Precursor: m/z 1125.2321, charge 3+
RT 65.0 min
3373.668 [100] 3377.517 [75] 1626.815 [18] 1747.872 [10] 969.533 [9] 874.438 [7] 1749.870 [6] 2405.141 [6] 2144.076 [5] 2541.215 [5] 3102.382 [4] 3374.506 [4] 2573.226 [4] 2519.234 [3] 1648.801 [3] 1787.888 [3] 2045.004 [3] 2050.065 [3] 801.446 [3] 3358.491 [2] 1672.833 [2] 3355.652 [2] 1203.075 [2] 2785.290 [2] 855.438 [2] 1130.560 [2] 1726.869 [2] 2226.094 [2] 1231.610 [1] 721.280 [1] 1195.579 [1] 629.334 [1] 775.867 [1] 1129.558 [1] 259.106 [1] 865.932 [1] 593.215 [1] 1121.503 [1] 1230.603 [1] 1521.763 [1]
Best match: EKIPQC(cam)VPEGGEPQVVPAEVTC(cam)PAPSVANSVK
Chance of being right: 90%
Modifications: carbamidomethylation on C6 and carbamidomethylation on C22
Precursor error: +1.5 ppm
Backbone bonds with an ion: 10 of 31
Residues whose order the peaks leave open: E1-V7, P8-G11, P13-V15, P17-E19, P23-A24, P25-K32
Matched peaks:
y8 801.446
y10 969.533
y11 1129.558
y12 1230.603
y16 1626.815
y20 2050.065
y25 2519.234
b7 855.438
b11 1195.579
b15 1648.801
b16 1747.872
b16^2 874.438
b19 2045.004
b20 2144.076
b22 2405.141
b22^2 1203.075
b24 2573.226
b16-17^2 865.932
precursor 3373.668
y11 M+1 1130.560
y12 M+1 1231.610
Probably co-isolated: FQSDDGADPATEQEVNTAGWGSLNNLGSRPDK/3 at m/z 1126.18, with b5 593.215, b7 721.280, y16 1672.833, y24 2541.215

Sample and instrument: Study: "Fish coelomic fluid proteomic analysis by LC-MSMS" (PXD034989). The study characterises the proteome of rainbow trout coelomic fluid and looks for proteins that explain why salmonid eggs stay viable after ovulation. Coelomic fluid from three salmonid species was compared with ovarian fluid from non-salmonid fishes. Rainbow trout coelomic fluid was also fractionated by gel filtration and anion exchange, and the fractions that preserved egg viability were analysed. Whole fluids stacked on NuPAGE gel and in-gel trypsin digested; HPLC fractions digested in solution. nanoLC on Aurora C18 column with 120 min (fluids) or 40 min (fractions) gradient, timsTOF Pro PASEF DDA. Cleaved with trypsin. The experiment used timsTOF Pro as its mass spectrometer.